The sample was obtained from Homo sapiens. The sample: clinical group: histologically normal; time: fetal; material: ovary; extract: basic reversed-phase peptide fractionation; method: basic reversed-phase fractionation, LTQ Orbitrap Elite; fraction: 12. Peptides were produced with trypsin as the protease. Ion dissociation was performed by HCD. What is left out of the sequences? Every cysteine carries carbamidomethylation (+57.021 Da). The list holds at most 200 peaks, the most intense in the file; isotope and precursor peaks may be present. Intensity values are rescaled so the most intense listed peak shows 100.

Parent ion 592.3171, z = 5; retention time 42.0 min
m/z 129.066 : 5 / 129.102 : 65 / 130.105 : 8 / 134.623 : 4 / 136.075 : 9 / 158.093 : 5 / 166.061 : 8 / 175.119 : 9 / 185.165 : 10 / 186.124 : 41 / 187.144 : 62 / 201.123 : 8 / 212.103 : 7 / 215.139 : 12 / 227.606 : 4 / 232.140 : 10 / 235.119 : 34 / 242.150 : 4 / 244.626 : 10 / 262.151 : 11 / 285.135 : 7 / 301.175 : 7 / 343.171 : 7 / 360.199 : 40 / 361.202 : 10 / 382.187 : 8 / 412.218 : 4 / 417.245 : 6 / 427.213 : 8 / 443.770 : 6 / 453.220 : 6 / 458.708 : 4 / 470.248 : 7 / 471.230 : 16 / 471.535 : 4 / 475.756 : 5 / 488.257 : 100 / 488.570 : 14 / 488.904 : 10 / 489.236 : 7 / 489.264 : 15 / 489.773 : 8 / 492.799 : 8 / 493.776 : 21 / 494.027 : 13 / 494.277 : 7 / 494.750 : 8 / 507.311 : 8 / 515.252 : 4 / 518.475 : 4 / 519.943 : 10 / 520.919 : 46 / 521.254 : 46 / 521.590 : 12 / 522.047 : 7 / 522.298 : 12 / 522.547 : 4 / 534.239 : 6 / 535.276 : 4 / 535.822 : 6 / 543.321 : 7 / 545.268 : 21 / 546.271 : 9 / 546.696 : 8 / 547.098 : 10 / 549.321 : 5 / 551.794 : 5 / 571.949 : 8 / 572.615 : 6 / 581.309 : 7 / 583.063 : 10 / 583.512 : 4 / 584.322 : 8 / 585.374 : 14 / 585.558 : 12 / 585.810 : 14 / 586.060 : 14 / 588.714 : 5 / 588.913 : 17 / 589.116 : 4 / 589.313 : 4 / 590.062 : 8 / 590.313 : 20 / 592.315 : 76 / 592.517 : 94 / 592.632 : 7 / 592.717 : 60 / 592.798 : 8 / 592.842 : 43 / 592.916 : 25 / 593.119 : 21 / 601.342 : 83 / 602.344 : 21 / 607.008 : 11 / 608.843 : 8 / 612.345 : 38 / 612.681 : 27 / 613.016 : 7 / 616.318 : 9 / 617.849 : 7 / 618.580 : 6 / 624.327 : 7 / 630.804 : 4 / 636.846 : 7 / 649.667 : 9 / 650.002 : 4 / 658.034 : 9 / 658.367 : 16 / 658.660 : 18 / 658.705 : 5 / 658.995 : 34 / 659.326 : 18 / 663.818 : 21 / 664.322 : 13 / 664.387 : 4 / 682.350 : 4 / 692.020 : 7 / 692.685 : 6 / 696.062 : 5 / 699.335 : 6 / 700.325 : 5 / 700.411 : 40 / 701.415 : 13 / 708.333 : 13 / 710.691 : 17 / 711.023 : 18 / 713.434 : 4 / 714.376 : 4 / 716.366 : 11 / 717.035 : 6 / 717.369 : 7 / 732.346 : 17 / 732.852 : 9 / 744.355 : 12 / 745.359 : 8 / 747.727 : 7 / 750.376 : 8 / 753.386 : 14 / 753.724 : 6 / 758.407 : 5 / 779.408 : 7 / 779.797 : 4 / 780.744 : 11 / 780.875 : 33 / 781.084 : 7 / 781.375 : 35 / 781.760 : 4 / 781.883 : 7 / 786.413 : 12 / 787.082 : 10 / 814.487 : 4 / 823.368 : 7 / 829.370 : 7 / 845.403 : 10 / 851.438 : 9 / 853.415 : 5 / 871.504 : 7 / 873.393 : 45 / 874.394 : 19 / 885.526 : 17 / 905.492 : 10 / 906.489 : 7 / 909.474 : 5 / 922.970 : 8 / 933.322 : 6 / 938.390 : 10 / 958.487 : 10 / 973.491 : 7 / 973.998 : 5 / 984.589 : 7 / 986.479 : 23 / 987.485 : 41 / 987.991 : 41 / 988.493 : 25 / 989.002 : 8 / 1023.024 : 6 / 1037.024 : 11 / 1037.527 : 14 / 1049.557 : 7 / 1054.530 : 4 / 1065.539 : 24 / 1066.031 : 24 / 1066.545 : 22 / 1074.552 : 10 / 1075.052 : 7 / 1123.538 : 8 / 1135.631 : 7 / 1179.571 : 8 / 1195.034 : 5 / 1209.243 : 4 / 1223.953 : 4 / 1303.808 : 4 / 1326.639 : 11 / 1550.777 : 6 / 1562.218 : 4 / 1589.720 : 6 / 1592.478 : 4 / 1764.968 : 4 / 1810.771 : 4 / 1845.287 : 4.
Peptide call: LDRETEELHHDRVTLEVGKVIQQGR, probability 0.99
Chemical formula: C125H209N41O42
Theoretical neutral mass: 2956.5479 Da
Precursor mass error: +0.4 ppm
Protein's organism: Homo sapiens
Assigned peaks: 158.09 [y1-NH3], 175.12 [y1], 201.12 [a2], 232.14 [y2], 301.18 [y5++], 343.17 [y3-NH3], 360.20 [y3], 361.20 [y3 iso1], 470.25 [y4-H2O], 471.23 [y4-NH3], 488.26 [y4], 492.80 [y9++], 546.70 [y23^5], 584.32 [y5-NH3], 588.71 [prec-H2O^5], 588.91 [prec-NH3^5], 589.12 [prec-NH3^5 iso1], 589.31 [prec-NH3^5 iso2], 592.32 [prec^5], 592.52 [prec^5 iso1], 592.72 [prec^5 iso2], 592.92 [prec^5 iso3], 601.34 [y5], 602.34 [y5 iso1], 612.35 [y16+++], 612.68 [y16+++ iso1], 613.02 [y16+++ iso2], 630.80 [b10++], 658.03 [y17+++], 658.37 [y17+++ iso1], 658.66 [b16+++], 658.71 [y17+++ iso2], 659.00 [b16+++ iso1], 659.33 [b16+++ iso2], 664.39 [y12++], 700.41 [y6], 701.42 [y6 iso1], 710.69 [b18+++], 711.02 [b18+++ iso1], 744.36 [b6], 745.36 [b6 iso1], 753.39 [b19+++], 753.72 [b19+++ iso1], 781.76 [y20+++], 786.41 [b20+++], 845.40 [a7], 873.39 [b7], 874.39 [b7 iso1], 885.53 [y8], 909.47 [b23+++], 922.97 [b15++], 958.49 [a8], 984.59 [y9], 986.48 [b8], 987.49 [b16++], 987.99 [b16++ iso1], 988.49 [b16++ iso2], 989.00 [b16++ iso3], 1037.02 [b17++], 1037.53 [b17++ iso1], 1065.54 [b18++], 1066.03 [b18++ iso1], 1123.54 [b9]